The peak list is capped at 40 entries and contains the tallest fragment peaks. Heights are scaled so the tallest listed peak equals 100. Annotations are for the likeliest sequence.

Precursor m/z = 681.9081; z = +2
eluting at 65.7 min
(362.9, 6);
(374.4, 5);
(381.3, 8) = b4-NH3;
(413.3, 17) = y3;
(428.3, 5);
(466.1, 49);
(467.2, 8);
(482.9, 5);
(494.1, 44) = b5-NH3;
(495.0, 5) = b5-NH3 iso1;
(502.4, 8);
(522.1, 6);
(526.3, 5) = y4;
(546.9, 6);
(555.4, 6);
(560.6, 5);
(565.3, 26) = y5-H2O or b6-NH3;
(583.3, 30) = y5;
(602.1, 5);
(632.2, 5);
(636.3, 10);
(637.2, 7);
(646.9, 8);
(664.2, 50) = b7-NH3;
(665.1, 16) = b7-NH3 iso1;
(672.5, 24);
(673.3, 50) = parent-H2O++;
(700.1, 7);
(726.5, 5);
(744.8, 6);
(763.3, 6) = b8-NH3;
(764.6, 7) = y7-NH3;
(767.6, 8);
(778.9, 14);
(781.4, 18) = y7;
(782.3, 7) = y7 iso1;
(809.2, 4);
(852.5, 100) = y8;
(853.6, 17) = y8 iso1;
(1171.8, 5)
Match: QPDGIAVVGIFLK[+6.0201] 99%
Mods: a heavy SILAC label on K13
Mass error: +0.2 ppm
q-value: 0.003
Organism: Mus musculus
Precursor neutral mass: 1361.802 Da
Residues whose order the peaks leave open: Q1-I5, F11-K13

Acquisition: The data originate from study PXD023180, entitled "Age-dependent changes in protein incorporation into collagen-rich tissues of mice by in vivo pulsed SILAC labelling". The sample material stems from Mus musculus. The sample: treatment: pulsed SILAC heavy lysine diet. The enzyme used for digestion was trypsin. Ion dissociation was performed by CID. Fragments were measured at unit resolution, so match them within 0.5 m/z.